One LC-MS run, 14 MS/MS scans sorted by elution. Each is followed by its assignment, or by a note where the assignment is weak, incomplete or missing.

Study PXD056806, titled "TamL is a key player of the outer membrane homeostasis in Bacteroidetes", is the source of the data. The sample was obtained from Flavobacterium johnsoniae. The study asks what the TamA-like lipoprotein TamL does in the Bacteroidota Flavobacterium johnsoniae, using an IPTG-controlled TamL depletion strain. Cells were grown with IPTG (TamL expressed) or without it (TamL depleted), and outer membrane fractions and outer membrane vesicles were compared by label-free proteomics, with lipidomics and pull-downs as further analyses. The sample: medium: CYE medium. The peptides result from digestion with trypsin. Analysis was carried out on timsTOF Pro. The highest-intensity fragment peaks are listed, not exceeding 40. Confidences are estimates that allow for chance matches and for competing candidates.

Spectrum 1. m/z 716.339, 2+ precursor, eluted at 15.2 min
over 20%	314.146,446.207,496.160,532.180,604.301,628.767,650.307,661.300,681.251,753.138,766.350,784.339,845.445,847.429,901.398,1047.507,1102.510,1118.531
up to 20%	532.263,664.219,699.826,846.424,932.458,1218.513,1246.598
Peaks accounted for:
ion	m/z
y6+	604.301
y8+ +EI	846.424
y10+ +NS	1047.507
y11+ +A	1118.531
y12+ +Q	1246.598
b3+ +NAQ	314.146
y13-H2O++	650.307
Possible identities:
- NAQANSEIAEN(+0.98)AAK (0.65)
- NAQAN(+0.98)SEIAENAAK (0.15)
The fragments leave the site open.
Neutral mass: 1430.663 Da

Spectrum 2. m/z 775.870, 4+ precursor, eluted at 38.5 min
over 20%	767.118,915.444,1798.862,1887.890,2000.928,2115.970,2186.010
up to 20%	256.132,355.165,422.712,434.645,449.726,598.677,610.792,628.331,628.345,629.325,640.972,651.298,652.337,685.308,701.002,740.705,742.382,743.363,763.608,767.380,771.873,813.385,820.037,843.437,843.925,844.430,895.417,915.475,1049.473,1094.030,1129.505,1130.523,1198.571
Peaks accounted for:
ion	m/z
y6+	629.325
y7+ +N	743.363
y8+ +T	844.430
y8++	422.712
y9+ +A	915.444
y13++	651.298
b6+	652.337
b18+	2000.928
b20+ +NA	2186.010
b25+++	895.417
y9-NH3++	449.726
b3-H2O+	256.132
b19-NH3++	1049.473
Possible identities:
- TTAQIHTNYRDGLDVNSNNAATNPN(+0.98)GVNK (0.25)
- TTAQIHTNYRDGLDVNSNNAATNPNGVN(+0.98)K (0.05)
The fragments leave the site open.
Neutral mass: 3099.451 Da

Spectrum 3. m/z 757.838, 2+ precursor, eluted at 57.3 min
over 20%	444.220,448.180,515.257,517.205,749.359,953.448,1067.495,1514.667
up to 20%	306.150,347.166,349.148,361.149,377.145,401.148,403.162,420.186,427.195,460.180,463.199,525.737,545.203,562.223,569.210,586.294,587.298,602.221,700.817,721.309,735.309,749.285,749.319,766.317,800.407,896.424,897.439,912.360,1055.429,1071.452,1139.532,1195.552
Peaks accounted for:
ion	m/z
y3+ +GDR	347.166
y4+ +P	444.220
y5+ +A	515.257
y6+ +A	586.294
y7+ +Y	749.359
y8+ +F	896.424
y9+ +G	953.448
y10+ +N	1067.495
y12+ +GA	1195.552
b4+	377.145
b5+ +A	448.180
b6+ +N	562.223
b8+ +GF	766.317
b11+ +YAA	1071.452
y4-NH3+	427.195
y10-NH3++	525.737
b6-NH3+	545.203
b7-NH3+	602.221
b8-NH3+	749.285
b9-NH3+	912.360
a4+	349.148
a5+	420.186
precursor-NH3++	749.319
precursor+	1514.667
Possible identities:
- N(+0.98)GFGANGFYAAPGDR (0.90)
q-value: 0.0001 | Neutral mass: 1513.661 Da | Residues the ladder does not order: N1-F3, G13-R15

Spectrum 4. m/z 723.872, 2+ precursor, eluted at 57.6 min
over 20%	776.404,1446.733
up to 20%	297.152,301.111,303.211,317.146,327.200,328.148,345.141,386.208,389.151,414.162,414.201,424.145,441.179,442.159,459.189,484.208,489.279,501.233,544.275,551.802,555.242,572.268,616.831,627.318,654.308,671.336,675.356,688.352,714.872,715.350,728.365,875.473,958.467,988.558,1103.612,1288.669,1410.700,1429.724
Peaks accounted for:
ion	m/z
y2+ +KR	303.211
y4+ +AD	489.279
y5+ +W	675.356
y6+ +T	776.404
y7+ +V	875.473
y8+ +L	988.558
y9++ +N	551.802
y11+ +GE	1288.669
y12++ +S	688.352
b4+	345.141
b5+ +N	459.189
b6+ +L	572.268
b7+ +V	671.336
b9+ +TW	958.467
b5-H2O+	441.179
b5-NH3+	442.159
b6-NH3+	555.242
b7-NH3+	654.308
a4+	317.146
a6+	544.275
precursor-H2O++	714.872
precursor-NH3++	715.350
precursor+	1446.733
GENL internal	414.201
Possible identities:
- ASGENLVTWADKR (0.99)
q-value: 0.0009 | Neutral mass: 1445.729 Da | Peptide ends: one end was not made by the enzyme | Residues the ladder does not order: G3-E4, A10-D11, K12-R13

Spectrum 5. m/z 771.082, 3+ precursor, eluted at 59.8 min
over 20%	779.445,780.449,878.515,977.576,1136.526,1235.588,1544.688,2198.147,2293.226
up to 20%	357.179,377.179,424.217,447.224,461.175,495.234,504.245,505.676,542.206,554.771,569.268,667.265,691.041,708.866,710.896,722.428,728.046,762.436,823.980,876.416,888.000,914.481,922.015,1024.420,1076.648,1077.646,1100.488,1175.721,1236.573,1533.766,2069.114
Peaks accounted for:
ion	m/z
y6+	722.428
y7+ +G	779.445
y8+ +V	878.515
y9+ +V	977.576
y10+ +V	1076.648
y11+ +V	1175.721
y20+	2198.147
b10+	1136.526
b11+ +V	1235.588
y17-H2O++	922.015
y19-H2O+	2069.114
b8-NH3+	876.416
LNE internal	357.179
y10+ 13C	1077.646
Possible identities:
- LQ(-17.03)PESQNLNEVVVVGYGVQKK (0.15)
- LQPESQN(-17.03)LNEVVVVGYGVQKK (0.15)
- LQPESQ(-17.03)NLNEVVVVGYGVQKK (0.05)
The fragments leave the site open.
Neutral mass: 2310.224 Da

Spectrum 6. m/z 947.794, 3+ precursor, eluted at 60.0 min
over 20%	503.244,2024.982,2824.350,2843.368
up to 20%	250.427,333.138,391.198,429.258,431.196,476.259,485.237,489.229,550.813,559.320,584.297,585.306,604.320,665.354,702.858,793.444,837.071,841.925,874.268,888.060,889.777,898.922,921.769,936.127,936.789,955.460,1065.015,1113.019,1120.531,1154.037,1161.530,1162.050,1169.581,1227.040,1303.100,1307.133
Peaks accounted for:
ion	m/z
y5+	665.354
y6+ +K	793.444
y9++ +PNI	559.320
y12++ +N(+0.98)GD	702.858
y15++ +DYN	898.922
y16++ +I	955.460
y17+ +D	2024.982
y19++ +NT	1120.531
b4+	333.138
b6+ +GI	503.244
y9-NH3++	550.813
y20-NH3++	1161.530
b6-H2O+	485.237
b7-H2O+	584.297
NIY internal	391.198
Possible identities:
- SSGTGIVNTDIDYNN(+0.98)GDPNIKNIYQK (0.80)
Neutral mass: 2840.360 Da

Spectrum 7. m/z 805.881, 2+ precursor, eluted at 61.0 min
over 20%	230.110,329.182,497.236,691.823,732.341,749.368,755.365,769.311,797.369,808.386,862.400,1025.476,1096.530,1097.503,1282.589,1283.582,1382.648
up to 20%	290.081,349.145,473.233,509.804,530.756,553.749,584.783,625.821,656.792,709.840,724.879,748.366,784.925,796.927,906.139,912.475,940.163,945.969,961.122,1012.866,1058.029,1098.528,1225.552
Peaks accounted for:
ion	m/z
y6+	748.366
y7+ +N	862.400
y8+ +Y	1025.476
y9+ +A	1096.530
y10+ +Q(+0.98)	1225.552
y11+ +G	1282.589
y13++ +QV	755.365
b2+ +TQ	230.110
b3+ +V	329.182
b10+	1097.503
b5-H2O+	497.236
precursor-NH3++	797.369
y11+ 13C	1283.582
Possible identities:
- TQVGQ(+0.98)AYNSFYGFK (0.98)
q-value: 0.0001 | Protein: TonB-linked outer membrane protein, SusC/RagA family (SAMN05444388_101374, A0A1M5GE35) | Protein positions: 816-829 | Species: Flavobacterium johnsoniae | Neutral mass: 1609.747 Da | Residues the ladder does not order: S9-F10, Y11-K14

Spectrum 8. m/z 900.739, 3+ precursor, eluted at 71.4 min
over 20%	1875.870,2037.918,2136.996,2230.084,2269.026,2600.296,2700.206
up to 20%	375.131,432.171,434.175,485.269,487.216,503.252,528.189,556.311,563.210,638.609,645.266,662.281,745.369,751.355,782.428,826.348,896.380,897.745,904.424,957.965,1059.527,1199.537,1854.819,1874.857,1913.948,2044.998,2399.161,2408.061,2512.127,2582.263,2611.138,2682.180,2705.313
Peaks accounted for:
ion	m/z
y5+	745.369
y15+	1875.870
y18+ +MVY	2269.026
y19++ +E	1199.537
y20+ +N	2512.127
b4+	432.171
b5+ +M	563.210
b6+ +V	662.281
b6-NH3+	645.266
precursor+	2700.206
NEM internal	375.131
Possible identities:
- TSNEMVYGEDWEIKN(+0.98)GTPYFYR (0.45)
Neutral mass: 2699.195 Da

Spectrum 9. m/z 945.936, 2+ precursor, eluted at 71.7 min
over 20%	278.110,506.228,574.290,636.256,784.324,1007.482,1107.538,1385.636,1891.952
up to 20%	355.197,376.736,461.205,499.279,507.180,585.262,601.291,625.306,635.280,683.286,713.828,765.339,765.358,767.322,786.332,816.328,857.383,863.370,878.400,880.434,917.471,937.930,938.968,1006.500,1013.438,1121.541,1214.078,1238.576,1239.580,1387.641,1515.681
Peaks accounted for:
ion	m/z
y6+	765.339
y8+ +QI	1006.500
y9+ +T	1107.538
y10+ +M	1238.576
y11+ +F	1385.636
b2+ +YN	278.110
b4+ +VE	506.228
b6+ +FM	784.324
b8+ +TQ	1013.438
y3-NH3+	355.197
y5-NH3+	585.262
b5-H2O+	635.280
b5-NH3+	636.256
b6-NH3+	767.322
y10+ 13C	1239.580
Possible identities:
- YNVEFMTQIYN(+0.98)DQPK (0.50)
- YNVEFMTQIYNDQ(+0.98)PK (0.20)
The fragments leave the site open.
Neutral mass: 1889.857 Da

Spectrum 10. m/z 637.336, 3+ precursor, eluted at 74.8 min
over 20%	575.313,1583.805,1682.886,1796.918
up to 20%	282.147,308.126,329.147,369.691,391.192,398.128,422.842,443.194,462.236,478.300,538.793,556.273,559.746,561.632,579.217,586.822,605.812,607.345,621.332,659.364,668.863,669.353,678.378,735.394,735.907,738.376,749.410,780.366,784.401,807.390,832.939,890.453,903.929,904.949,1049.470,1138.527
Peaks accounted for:
ion	m/z
y3+ +ESR	391.192
y4+ +A	462.236
y5+ +I	575.313
y6+ +Y	738.376
y6++	369.691
y10++	621.332
y12++ +N(+0.98)L	735.394
y13+ +N	1583.805
y14+ +V	1682.886
y14+++	561.632
y15+ +N	1796.918
b5+	556.273
b6+ +L	669.353
b10++	586.822
y9-H2O++	538.793
y11-H2O++	668.863
y14-H2O++	832.939
y15-NH3++	890.453
VNN(+0.98) internal	329.147
Possible identities:
- LNVNN(+0.98)LFDKIYIAESR (0.85)
- LN(+0.98)VNNLFDKIYIAESR (0.05)
- LNVN(+0.98)NLFDKIYIAESR (0.05)
The fragments leave the site open.
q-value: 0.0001 | Neutral mass: 1908.986 Da | Residues the ladder does not order: F7-I10, E14-R16

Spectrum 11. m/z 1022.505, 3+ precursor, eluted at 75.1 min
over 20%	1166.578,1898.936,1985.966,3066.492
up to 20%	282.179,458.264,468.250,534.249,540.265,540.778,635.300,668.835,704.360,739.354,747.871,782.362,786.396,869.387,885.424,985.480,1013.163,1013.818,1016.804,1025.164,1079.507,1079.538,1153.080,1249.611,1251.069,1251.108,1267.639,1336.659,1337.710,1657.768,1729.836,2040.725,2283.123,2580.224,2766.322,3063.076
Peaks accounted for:
ion	m/z
y5+	534.249
y6+ +T	635.300
y7+ +F	782.362
y10+ +PVT	1079.538
y10++	540.265
y11+ +S	1166.578
y13+ +GL	1336.659
y13++	668.835
y14++ +A	704.360
b13++	747.871
b14+ +Y	1657.768
b17+ +AGL	1898.936
b18+ +S	1985.966
b21+ +PVT	2283.123
b3-H2O+	282.179
b5-H2O+	468.250
b13-NH3++	739.354
Possible identities:
- VTVDANYNFNDKLYAGLSPVTFTSADNK via the M+1 peak (0.90)
Protein: TonB-dependent Receptor Plug Domain (SAMN05444388_10978, A0A1M5S0F2) | Protein positions: 816-843 | Species: Flavobacterium johnsoniae | Neutral mass: 3064.493 Da (M+1 peak) | Residues the ladder does not order: V1-L13, G16-L17, P19-T21, S24-K28

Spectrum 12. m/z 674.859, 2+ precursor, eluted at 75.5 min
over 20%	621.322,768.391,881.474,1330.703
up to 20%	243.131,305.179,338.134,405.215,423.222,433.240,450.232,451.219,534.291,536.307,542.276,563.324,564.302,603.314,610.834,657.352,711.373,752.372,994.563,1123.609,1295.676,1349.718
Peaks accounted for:
ion	m/z
y3+ +GTK	305.179
y4+ +Q	433.240
y5+ +T	534.291
y6+ +S	621.322
y7+ +F	768.391
y8+ +L	881.474
y9+ +L	994.563
y10+ +E	1123.609
y11++ +P	610.834
y6-H2O+	603.314
b3-NH3+	338.134
b4-H2O+	450.232
b4-NH3+	451.219
b5-H2O+	563.324
b5-NH3+	564.302
b6-NH3+	711.373
Possible identities:
- QPELLFSTQGTK (0.99)
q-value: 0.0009 | Protein: Outer membrane protein beta-barrel domain-containing protein (Fjoh_0125, A5FNR0) | Protein positions: 66-77 | Species: Flavobacterium johnsoniae | Neutral mass: 1347.703 Da | Peptide ends: one end was not made by the enzyme | Residues the ladder does not order: G10-K12

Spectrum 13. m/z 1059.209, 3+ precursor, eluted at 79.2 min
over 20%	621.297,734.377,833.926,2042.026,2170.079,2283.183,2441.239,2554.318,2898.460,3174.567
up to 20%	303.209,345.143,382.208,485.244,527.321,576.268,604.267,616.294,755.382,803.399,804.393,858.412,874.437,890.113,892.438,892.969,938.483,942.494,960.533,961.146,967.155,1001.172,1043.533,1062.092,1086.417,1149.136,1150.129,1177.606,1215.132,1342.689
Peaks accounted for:
ion	m/z
y2+ +KR	303.209
y16++	892.969
y18+ +QE	2042.026
y19+ +Q	2170.079
y20+ +L	2283.183
y21++ +A	1177.606
y22+ +S	2441.239
y23+ +L	2554.318
y26+ +SEQ	2898.460
b5+	621.297
b6+ +L	734.377
b8+ +SA	892.438
b5-NH3+	604.267
b7-H2O+	803.399
b7-NH3+	804.393
b8-H2O+	874.437
SEQ internal	345.143
Possible identities:
- IYSEQLSALQQEYLLATAQAASFTEDKR via the M+1 peak (0.90)
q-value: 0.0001 | Protein: Hypothetical lipoprotein, efflux transporter, RND family, MFP subunit (Fjoh_3072, A5FFD3) | Protein positions: 146-173 | Species: Flavobacterium johnsoniae | Neutral mass: 3174.605 Da (M+1 peak) | Residues the ladder does not order: I1-Y2, S3-Q5, Q11-E12, Y13-D26, K27-R28

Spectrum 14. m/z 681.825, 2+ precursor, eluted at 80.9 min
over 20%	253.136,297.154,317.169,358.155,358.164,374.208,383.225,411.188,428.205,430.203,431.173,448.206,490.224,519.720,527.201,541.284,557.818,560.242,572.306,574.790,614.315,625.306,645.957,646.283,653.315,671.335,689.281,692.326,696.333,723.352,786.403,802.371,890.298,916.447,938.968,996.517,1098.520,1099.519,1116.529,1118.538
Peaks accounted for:
ion	m/z
y4+	448.206
y6+ +ML	692.326
b3+ +LDE	358.164
b6+ +IAE	671.335
b7+ +M	802.371
b10+ +LNS	1116.529
y4-H2O+	430.203
y4-NH3+	431.173
b6-H2O+	653.315
b10-H2O+	1098.520
b10-NH3+	1099.519
Possible identities:
- LDEIAEMLNSIN(+0.98) (0.70)
Neutral mass: 1361.635 Da